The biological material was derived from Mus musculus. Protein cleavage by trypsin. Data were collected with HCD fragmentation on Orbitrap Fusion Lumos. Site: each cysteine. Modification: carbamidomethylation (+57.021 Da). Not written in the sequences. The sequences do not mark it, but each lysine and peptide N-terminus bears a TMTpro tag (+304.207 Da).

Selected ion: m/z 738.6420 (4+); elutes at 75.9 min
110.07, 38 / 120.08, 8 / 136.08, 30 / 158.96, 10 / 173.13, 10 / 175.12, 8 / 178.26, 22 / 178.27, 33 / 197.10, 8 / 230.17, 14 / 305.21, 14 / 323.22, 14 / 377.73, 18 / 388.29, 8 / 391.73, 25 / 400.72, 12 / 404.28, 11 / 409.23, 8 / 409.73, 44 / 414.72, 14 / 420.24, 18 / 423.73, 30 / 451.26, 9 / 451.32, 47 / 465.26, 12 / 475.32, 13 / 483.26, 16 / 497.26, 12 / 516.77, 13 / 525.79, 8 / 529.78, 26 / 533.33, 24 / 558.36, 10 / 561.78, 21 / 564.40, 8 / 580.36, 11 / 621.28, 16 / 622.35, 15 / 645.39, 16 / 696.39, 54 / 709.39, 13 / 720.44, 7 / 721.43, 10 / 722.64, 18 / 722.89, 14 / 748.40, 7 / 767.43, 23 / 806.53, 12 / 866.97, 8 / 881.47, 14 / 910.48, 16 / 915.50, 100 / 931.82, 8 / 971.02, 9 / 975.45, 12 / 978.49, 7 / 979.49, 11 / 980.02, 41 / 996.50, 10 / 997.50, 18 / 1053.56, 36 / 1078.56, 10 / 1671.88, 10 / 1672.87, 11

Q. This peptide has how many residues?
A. 19 residues long.

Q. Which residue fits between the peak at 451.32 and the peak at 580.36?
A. The gap equals 129.04 and corresponds to glutamate (E), which has a residue mass of 129.04.

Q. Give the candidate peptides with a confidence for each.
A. VAM(ox)SHFEPSEYIRYDLLEK [0.99]

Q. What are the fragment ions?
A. y12++ 915.50, y1 451.32, y13++ 980.02, imm H 110.07, y14++ 1053.56, b5++ 423.73, imm Y 136.08, b7++ 561.78, precursor-CH4SO++++ 722.64, b4-CH4SO 645.39, b3 622.35, intact tag 305.21, b5-H2O++ 414.72, precursor-CH4SO++++ M+1 722.89, b2 475.32, b4 709.39, y4 806.53, b6++ 497.26, y2 580.36, b1 404.28, b3-CH4SO 558.36, y13-H2O++ 971.02, imm F 120.08, y11++ 866.97, y15+++ 748.40

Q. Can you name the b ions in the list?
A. b1, b2, b3, b4, b5, b6 and b7.

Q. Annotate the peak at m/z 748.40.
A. The peak at m/z 748.40 belongs to y15+++, i.e. the last 15 residues (HFEPSEYIRYDLLEK), charge 3+.

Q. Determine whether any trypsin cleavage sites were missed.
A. 1; cleavage was missed after R13.

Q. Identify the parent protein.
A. Aconitate hydratase, mitochondrial (Aco2, Q99KI0), residues 32 to 50.